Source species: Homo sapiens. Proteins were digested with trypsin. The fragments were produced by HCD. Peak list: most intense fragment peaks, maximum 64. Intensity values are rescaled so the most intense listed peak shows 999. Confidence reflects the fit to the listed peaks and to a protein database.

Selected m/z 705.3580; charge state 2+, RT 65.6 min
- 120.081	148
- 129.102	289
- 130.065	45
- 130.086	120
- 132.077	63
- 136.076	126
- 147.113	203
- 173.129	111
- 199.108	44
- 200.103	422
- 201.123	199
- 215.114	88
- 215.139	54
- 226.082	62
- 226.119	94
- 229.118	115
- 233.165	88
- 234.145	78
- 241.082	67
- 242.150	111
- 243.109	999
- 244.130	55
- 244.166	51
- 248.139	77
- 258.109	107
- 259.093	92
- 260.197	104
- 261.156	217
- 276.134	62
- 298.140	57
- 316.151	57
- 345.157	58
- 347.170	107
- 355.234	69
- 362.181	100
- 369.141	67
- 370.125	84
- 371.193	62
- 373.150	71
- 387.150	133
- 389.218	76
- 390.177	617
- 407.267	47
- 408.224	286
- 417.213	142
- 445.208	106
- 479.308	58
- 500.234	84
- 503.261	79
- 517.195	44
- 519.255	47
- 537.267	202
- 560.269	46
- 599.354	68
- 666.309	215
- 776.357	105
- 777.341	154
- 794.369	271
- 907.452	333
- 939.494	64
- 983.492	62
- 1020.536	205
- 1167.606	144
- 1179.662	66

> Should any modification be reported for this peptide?
The answer is yes: carbamylation on the N-terminus.

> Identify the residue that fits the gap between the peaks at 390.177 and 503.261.
The gap is 113.084, which matches leucine or isoleucine (L/I), residue mass 113.084.

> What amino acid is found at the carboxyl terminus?
K (lysine).

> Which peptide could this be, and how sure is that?
(+43.01)-AQFLIQEEFNK
Match probability: 99%
Lower-ranked matches: n/a

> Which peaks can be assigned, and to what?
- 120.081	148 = Imm-F
- 129.102	289 = y1-H2O
- 130.065	45 = none
- 130.086	120 = y1-NH3
- 132.077	63 = none
- 136.076	126 = none
- 147.113	203 = y1
- 173.129	111 = none
- 199.108	44 = none
- 200.103	422 = none
- 201.123	199 = none
- 215.114	88 = a2
- 215.139	54 = none
- 226.082	62 = b2-NH3
- 226.119	94 = none
- 229.118	115 = none
- 233.165	88 = none
- 234.145	78 = none
- 241.082	67 = int(EE-H2O)
- 242.150	111 = int(IQ)
- 243.109	999 = b2
- 244.130	55 = y2-NH3
- 244.166	51 = none
- 248.139	77 = int(QF-CO)
- 258.109	107 = int(QE)
- 259.093	92 = int(EE)
- 260.197	104 = none
- 261.156	217 = y2
- 276.134	62 = int(QF)
- 298.140	57 = none
- 316.151	57 = none
- 345.157	58 = none
- 347.170	107 = none
- 355.234	69 = int(LIQ)
- 362.181	100 = a3
- 369.141	67 = int(QEE-H2O)
- 370.125	84 = none
- 371.193	62 = int(IQE)
- 373.150	71 = b3-NH3
- 387.150	133 = int(QEE)
- 389.218	76 = int(QFL)
- 390.177	617 = b3
- 407.267	47 = none
- 408.224	286 = y3
- 417.213	142 = none
- 445.208	106 = none
- 479.308	58 = none
- 500.234	84 = int(IQEE)
- 503.261	79 = b4
- 517.195	44 = none
- 519.255	47 = y4-H2O
- 537.267	202 = y4
- 560.269	46 = none
- 599.354	68 = none
- 666.309	215 = y5
- 776.357	105 = y6-H2O
- 777.341	154 = y6-NH3
- 794.369	271 = y6
- 907.452	333 = y7
- 939.494	64 = none
- 983.492	62 = none
- 1020.536	205 = y8
- 1167.606	144 = y9
- 1179.662	66 = none